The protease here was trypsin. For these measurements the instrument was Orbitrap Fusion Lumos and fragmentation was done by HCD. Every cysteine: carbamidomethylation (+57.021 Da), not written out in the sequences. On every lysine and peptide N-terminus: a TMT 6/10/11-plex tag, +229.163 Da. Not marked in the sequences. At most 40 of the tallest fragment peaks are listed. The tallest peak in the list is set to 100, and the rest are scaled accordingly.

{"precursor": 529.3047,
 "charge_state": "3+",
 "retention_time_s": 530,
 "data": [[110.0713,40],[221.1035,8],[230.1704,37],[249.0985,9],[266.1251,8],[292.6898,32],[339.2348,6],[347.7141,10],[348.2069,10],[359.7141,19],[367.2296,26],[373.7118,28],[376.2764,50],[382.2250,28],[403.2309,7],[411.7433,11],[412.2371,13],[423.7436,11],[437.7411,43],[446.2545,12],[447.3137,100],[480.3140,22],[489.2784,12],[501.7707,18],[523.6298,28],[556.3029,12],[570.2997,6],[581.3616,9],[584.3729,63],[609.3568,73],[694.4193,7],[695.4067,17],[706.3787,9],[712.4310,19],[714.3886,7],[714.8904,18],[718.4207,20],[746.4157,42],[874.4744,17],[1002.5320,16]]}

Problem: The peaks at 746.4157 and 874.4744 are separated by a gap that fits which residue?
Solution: A residue mass of 128.0586, that of glutamine (Q), matches the observed gap of 128.0587.

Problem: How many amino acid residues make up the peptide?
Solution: A total of 9 residues.

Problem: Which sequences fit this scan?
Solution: HLEHQQHAK (confidence 99%)

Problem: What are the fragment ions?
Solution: 376.28 y1 | 447.31 y2 | 584.37 y3 | 292.69 y3++ | 712.43 y4 | 489.28 y6++ | 367.23 b1 | 480.31 b2 | 609.36 b3 | 746.42 b4 | 373.71 b4++ | 874.47 b5 | 437.74 b5++ | 1002.53 b6 | 501.77 b6++ | 570.30 b7++ | 694.42 y4-H2O | 695.41 y4-NH3 | 348.21 y4-NH3++ | 412.24 y5-NH3++ | 339.23 a1 | 581.36 a3 | 718.42 a4 | 523.63 parent-NH3+++ | 266.13 int HQ | 110.07 Imm-H | 230.17 tag ion

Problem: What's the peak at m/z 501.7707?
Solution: The ion at m/z 501.7707 is b6++, corresponding to the first 6 residues (HLEHQQ), charge 2+.

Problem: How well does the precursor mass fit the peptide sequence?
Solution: Error +2.0 ppm vs. calculated m/z 529.3036.

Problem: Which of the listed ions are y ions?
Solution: y1, y2, y3, y4 and y6.

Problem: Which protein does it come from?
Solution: AT4g30010/F6G3_40 (At4g30010, Q9SZV4), residues 77 to 85.